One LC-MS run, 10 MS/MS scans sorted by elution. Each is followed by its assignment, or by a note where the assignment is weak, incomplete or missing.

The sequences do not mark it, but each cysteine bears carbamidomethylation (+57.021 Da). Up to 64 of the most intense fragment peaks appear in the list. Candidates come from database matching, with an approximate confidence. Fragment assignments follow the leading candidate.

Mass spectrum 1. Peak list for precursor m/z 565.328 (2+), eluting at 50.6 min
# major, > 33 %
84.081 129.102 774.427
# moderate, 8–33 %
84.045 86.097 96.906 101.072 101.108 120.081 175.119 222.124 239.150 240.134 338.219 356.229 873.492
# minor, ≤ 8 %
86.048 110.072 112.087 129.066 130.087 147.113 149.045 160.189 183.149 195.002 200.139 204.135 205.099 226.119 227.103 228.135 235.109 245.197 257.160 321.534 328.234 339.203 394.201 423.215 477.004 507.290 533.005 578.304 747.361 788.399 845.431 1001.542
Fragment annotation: 84.08 [K-NH3 immonium]; 774.43 [y_6]; 356.23 [b_3]; 120.08 [F immonium]; 873.49 [y_7]; 175.12 [y_1]; 240.13 [b_2-NH3]; 338.22 [b_3-H2O]; 239.15 [b_2-H2O]; 84.05 [Q-NH3 immonium]; 101.11 [a_1]; 101.07 [Q immonium]; 257.16 [b_2]; 578.30 [y_4]; 1001.54 [y_8]; 339.20 [b_3-NH3]; 200.14 [int QV-CO]; 112.09 [R-NH3 immonium]; 228.14 [int QV]; 328.23 [a_3]
Match: KQVPVFQQR
P(correct): 0.99

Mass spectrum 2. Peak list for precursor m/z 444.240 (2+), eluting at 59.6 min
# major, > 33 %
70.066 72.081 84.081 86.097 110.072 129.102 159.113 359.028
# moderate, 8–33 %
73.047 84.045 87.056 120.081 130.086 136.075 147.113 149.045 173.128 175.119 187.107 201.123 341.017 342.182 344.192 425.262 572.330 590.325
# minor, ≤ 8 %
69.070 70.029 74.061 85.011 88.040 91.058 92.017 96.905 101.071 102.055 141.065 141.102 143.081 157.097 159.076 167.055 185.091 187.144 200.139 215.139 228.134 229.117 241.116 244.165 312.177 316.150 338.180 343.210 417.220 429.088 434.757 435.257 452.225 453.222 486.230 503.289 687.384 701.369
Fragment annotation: 159.11 [a_2]; 86.10 [L/I immonium]; 72.08 [V immonium]; 110.07 [H immonium]; 175.12 [y_1]; 187.11 [b_2]; 120.08 [F immonium]; 84.05 [E-H2O immonium]; 425.26 [y_3]; 342.18 [y_5-H2O(2+)]; 701.37 [y_5]; 102.06 [E immonium]
Match: SVFEHLR
P(correct): 0.50

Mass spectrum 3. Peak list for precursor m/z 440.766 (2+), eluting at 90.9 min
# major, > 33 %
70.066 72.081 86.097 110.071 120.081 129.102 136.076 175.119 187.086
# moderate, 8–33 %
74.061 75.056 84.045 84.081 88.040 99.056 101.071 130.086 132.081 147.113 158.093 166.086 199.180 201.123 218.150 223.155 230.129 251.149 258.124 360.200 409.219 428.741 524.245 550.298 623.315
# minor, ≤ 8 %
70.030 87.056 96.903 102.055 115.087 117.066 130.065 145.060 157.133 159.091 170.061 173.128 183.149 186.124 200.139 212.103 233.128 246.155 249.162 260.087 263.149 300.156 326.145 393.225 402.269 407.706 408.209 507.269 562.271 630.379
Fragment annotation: 86.10 [L/I immonium]; 110.07 [H immonium]; 129.10 [y_1-H2O]; 147.11 [y_1]; 84.08 [K-NH3 immonium]; 130.09 [y_1-NH3]; 251.15 [b_2]; 223.16 [a_2]; 201.12 [y_2-NH3]; 218.15 [y_2]; 88.04 [D immonium]; 550.30 [b_5]; 200.14 [y_2-H2O]; 300.16 [int LDA]; 630.38 [y_6]; 402.27 [y_4]
Match: HLLDALAK
P(correct): 0.99

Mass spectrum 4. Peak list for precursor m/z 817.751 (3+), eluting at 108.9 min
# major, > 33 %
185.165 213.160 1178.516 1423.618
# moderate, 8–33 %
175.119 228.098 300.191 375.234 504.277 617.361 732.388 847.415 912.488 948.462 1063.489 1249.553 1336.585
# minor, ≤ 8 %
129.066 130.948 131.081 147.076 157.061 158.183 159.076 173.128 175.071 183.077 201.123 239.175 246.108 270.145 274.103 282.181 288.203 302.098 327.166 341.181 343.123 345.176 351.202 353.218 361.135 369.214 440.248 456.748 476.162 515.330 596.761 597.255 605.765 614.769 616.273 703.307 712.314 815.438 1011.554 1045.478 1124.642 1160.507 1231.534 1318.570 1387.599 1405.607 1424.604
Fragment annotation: 912.49 [y_10]; 847.42 [b_15(2+)]; 175.12 [y_1]; 605.77 [b_10-H2O(2+)]; 456.75 [y_10(2+)]; 515.33 [y_5]; 1124.64 [y_12]; 815.44 [y_9]; 1011.55 [y_11]; 614.77 [b_10(2+)]; 351.20 [y_7(2+)]
Match: QYDHQVQNNTVIVPGGADAAVVR
P(correct): 0.90

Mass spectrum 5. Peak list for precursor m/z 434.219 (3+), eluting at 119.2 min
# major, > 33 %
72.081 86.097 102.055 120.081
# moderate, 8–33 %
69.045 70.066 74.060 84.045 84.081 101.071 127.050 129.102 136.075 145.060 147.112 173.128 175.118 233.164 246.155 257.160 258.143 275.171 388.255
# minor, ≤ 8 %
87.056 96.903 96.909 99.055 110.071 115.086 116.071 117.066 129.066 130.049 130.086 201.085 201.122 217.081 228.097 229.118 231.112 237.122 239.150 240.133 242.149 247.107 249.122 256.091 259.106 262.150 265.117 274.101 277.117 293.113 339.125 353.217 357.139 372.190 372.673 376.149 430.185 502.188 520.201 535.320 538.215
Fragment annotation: 72.08 [V immonium]; 86.10 [L/I immonium]; 120.08 [F immonium]; 102.06 [E immonium]; 84.05 [E-H2O immonium]; 136.08 [Y immonium]; 258.14 [y_2-NH3]; 74.06 [y_1(2+)]; 129.10 [y_1-H2O]; 147.11 [y_1]; 257.16 [y_2-H2O]; 275.17 [y_2]; 84.08 [K-NH3 immonium]; 388.26 [y_3]; 101.07 [Q immonium]; 173.13 [int TV-CO]; 127.05 [b_2-H2O]; 145.06 [b_2]; 535.32 [y_4]; 242.15 [int LQ]; 130.09 [y_1-NH3]; 520.20 [b_5-H2O]; 265.12 [int YT]; 117.07 [a_2]; 256.09 [b_3-H2O]; 201.12 [int TV]; 277.12 [int EF]; 247.11 [int YT-H2O]; 249.12 [int EF-CO]; 259.11 [int EF-H2O]; 229.12 [int VE]; 217.08 [int SE]; 237.12 [int YT-CO]; 293.11 [int EY]; 274.10 [b_3]; 538.22 [b_5]
Match: GSEYTVEFLQK
P(correct): 0.99

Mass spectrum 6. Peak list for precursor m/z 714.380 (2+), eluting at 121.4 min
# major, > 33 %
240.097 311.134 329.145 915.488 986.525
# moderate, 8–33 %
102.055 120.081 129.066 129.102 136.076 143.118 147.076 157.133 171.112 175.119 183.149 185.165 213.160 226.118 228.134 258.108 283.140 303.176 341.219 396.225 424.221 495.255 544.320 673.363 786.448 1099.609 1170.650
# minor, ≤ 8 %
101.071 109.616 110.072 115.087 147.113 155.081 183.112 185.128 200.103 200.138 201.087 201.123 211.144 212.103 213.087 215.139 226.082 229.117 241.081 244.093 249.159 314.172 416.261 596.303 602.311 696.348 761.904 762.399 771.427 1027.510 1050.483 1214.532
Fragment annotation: 986.53 [y_8]; 311.13 [b_3-H2O]; 240.10 [b_2-H2O]; 329.15 [b_3]; 915.49 [y_7]; 1170.65 [y_10]; 786.45 [y_6]; 673.36 [y_5]; 258.11 [b_2]; 175.12 [y_1]; 1099.61 [y_9]; 424.22 [b_4-H2O]; 544.32 [y_4]; 157.13 [int AI-CO]; 102.06 [a_1]; 303.18 [y_2]; 495.26 [b_5-H2O]; 101.07 [Q immonium]; 416.26 [y_3]; 185.13 [int AI]; 241.08 [b_2-NH3]; 201.09 [int AE]; 200.10 [int QA]; 314.17 [int IAE]
Match: EQAIAEIEQLQR
P(correct): 0.99

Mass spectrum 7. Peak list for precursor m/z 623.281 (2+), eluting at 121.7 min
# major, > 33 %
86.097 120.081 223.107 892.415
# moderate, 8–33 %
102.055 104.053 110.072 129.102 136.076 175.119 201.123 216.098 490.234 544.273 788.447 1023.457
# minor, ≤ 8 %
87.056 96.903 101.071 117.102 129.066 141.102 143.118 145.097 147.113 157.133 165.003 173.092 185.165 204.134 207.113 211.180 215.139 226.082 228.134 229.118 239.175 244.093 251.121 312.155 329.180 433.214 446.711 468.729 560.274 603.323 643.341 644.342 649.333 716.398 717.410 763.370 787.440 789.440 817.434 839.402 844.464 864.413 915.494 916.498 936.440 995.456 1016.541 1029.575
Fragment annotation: 120.08 [F immonium]; 86.10 [L/I immonium]; 223.11 [y_2]; 892.42 [b_7]; 104.05 [M immonium]; 1023.46 [b_8]; 136.08 [Y immonium]; 102.06 [E immonium]; 763.37 [b_6]; 995.46 [a_8]; 244.09 [int NE]; 228.13 [int IN]; 649.33 [b_5]; 87.06 [N immonium]; 215.14 [int TI]; 226.08 [int NE-H2O]; 446.71 [b_7(2+)]
Match: YRDTINEMFG
P(correct): 0.90
Probable co-eluting peptide: TNLQALLGGSNR, charge 2, m/z 622.34; its peaks: 175.12 [y_1]; 216.10 [b_2]; 329.18 [b_3]; 433.21 [y_4]; 490.23 [y_5]; 603.32 [y_6]; 787.44 [y_8]; 915.49 [y_9]

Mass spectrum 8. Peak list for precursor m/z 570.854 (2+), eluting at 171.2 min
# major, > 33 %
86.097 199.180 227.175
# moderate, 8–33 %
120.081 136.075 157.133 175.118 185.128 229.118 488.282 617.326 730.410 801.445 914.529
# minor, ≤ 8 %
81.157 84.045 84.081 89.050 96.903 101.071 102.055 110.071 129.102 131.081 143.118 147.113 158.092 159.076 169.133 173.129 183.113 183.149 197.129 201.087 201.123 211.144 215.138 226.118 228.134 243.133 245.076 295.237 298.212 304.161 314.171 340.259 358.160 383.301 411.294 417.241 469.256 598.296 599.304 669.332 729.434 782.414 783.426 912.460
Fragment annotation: 86.10 [L/I immonium]; 199.18 [a_2]; 227.18 [b_2]; 801.45 [y_7]; 914.53 [y_8]; 730.41 [y_6]; 617.33 [y_5]; 175.12 [y_1]; 488.28 [y_4]; 185.13 [int IA]; 157.13 [int IA-CO]; 298.21 [int LIA]; 84.05 [E-H2O immonium]; 340.26 [b_3]; 102.06 [E immonium]; 411.29 [b_4]; 304.16 [y_2]; 215.14 [int LE-CO]; 783.43 [y_7-H2O]; 243.13 [int LE]; 383.30 [a_4]; 417.24 [y_3]; 158.09 [y_1-NH3]; 314.17 [int ALE]; 201.09 [int EA]
Match: LLIALEALER
P(correct): 0.99

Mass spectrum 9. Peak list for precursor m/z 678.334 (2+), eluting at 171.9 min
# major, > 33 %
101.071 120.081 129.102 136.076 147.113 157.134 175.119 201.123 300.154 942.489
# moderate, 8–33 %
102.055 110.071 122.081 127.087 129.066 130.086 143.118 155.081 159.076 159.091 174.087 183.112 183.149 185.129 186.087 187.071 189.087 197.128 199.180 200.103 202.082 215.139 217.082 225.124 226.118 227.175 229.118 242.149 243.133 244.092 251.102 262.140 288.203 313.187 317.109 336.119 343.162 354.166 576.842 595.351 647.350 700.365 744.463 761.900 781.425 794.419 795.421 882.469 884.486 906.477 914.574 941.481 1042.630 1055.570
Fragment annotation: 201.12 [a_2]; 129.10 [y_1-H2O]; 136.08 [Y immonium]; 147.11 [y_1]; 229.12 [b_2]; 130.09 [y_1-NH3]; 882.47 [y_7]; 343.16 [b_3]; 781.43 [y_6]; 159.09 [W immonium]; 595.35 [y_5]
Match: DLNMTWYSVVK
P(correct): 0.99
Probable co-eluting peptide: DAIIFFTATGAAR, charge 2, m/z 677.36; its peaks: 175.12 [y_1]; 187.07 [b_2]; 300.15 [b_3]; 647.35 [y_7]; 794.42 [y_8]; 941.48 [y_9]

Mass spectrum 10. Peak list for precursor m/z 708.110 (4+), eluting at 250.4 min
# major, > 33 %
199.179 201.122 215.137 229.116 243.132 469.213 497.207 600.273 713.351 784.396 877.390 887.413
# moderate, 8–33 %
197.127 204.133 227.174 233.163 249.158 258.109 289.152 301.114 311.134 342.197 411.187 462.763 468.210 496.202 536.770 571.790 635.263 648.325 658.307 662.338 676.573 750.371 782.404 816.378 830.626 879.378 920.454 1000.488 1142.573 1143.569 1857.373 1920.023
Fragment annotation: 877.39 [b_8]; 887.41 [y_8]; 204.13 [y_2]; 1000.49 [y_9]; 816.38 [y_7]; 658.31 [y_5]; 635.26 [b_6]; 920.45 [y_17(2+)]; 571.79 [y_11(2+)]; 1143.57 [y_11 M+1]; 1142.57 [y_11]; 342.20 [int IEV]
Match: M[Oxidation]ESTLGLEIIEVVEQAAIASAHWMGK
P(correct): 0.90

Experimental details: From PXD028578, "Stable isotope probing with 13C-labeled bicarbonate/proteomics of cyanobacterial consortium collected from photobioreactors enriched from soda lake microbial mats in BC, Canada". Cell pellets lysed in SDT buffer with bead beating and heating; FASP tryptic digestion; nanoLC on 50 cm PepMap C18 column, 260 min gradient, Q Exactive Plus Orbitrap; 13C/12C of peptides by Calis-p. Sample details: organism: cyanobacterial consortium (Candidatus Phormidium alkaliphilum with heterotrophic bacteria); material: cell pellet; treatment: 13C-bicarbonate (2% 13C); setting: stirred photobioreactor, 16:8 h light:dark. Protease for the digest: trypsin. Method used for fragmentation: HCD.